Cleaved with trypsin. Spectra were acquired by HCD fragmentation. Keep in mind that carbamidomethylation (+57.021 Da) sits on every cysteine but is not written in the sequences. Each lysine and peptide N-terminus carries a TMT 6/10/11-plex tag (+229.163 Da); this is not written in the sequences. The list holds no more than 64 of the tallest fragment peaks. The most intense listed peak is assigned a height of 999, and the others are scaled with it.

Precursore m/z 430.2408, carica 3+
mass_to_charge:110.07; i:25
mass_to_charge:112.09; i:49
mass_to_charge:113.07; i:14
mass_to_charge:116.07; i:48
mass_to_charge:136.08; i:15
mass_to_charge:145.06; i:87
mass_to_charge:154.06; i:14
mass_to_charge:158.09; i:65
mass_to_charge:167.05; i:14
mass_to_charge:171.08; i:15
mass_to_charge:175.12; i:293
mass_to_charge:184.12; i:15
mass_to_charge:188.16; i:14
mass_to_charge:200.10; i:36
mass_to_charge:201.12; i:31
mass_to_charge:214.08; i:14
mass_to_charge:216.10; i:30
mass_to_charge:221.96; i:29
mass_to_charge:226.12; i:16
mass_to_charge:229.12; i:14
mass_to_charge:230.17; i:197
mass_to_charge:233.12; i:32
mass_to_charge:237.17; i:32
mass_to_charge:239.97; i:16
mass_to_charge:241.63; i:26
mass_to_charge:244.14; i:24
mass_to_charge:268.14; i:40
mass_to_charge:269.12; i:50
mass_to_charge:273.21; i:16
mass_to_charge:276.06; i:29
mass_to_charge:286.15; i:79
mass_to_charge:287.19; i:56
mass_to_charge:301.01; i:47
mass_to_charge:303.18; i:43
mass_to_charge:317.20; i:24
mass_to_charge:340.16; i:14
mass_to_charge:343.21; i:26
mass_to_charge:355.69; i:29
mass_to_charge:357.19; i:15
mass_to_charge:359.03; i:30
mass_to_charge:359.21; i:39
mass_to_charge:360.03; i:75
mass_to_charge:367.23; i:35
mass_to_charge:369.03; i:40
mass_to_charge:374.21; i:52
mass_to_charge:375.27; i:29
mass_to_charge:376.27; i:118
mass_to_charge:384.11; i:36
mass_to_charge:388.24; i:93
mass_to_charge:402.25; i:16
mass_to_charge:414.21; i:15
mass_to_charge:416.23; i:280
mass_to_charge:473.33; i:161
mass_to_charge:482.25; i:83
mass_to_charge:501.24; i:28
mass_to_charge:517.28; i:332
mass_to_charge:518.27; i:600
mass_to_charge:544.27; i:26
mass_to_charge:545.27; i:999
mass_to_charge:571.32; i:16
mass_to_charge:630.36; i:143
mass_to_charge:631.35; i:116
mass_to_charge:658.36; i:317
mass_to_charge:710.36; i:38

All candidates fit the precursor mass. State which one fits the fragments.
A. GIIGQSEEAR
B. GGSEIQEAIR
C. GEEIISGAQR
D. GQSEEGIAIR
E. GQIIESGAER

C - GEEIISGAQR. Matched b and y ions per candidate: 2 for A, 2 for B, 9 for C, 2 for D and 2 for E.

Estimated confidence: confident
Peak labels:
m/z 175.12: y1
m/z 303.18: y2
m/z 374.21: y3
m/z 518.27: y5
m/z 631.35: y6
m/z 287.19: b1
m/z 416.23: b2
m/z 545.27: b3
m/z 658.36: b4
m/z 158.09: y1-NH3
m/z 286.15: y2-NH3
m/z 357.19: y3-NH3
m/z 414.21: y4-NH3
m/z 501.24: y5-NH3
m/z 388.24: a2
m/z 517.28: a3
m/z 630.36: a4
m/z 145.06: int SG
m/z 200.10: int AQ
m/z 201.12: int IS
m/z 216.10: int SGA
m/z 112.09: imm. R-NH3
m/z 230.17: whole tag